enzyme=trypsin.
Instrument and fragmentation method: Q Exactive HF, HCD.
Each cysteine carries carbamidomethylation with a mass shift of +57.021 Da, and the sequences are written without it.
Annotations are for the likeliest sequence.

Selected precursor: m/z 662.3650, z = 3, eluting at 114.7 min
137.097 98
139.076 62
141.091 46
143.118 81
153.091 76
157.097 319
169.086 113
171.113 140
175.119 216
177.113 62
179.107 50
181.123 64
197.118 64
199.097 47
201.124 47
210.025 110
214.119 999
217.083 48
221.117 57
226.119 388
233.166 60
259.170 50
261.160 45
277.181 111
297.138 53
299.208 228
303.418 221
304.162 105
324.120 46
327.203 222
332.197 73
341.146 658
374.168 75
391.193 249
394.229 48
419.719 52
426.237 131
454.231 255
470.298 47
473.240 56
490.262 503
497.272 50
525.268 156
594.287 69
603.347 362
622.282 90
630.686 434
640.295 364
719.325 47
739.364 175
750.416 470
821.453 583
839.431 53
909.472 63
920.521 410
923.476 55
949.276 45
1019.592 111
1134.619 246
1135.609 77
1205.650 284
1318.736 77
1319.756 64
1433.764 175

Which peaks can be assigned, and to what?
- y1 +R, 175.119
- y2 +E, 304.162
- y3 +S, 391.193
- y4 +V, 490.262
- y5 +L, 603.347
- y6 +F, 750.416
- y7 +A, 821.453
- y8 +V, 920.521
- y9 +V, 1019.592
- y10 +D, 1134.619
- y11 +A, 1205.650
- y12 +I, 1318.736
- y13 +D, 1433.764
- b1 +[Carbamyl]-L, 157.097
- b2 +G, 214.119
- b3 +L, 327.203
- y3-NH3, 374.168
- y4-NH3, 473.240
- a3, 299.208
- int GL-CO, 143.118
- int GL, 171.113
- int SE, 217.083
- int PQ, 226.119
- int FL-CO, 233.166
- int FL, 261.160
- int AFL, 332.197
- int PQD, 341.146
- int LPQD, 454.231
- int PQDIA, 525.268
- int PQDIAD, 640.295

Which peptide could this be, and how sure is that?
[Carbamyl]-LGLPQDIADVVAFLVSER
Conf.: 0.85

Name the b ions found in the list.
b1, b2 and b3.

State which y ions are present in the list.
y1, y2, y3, y4, y5, y6, y7, y8, y9, y10, y11, y12 and y13.

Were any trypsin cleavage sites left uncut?
No missed sites.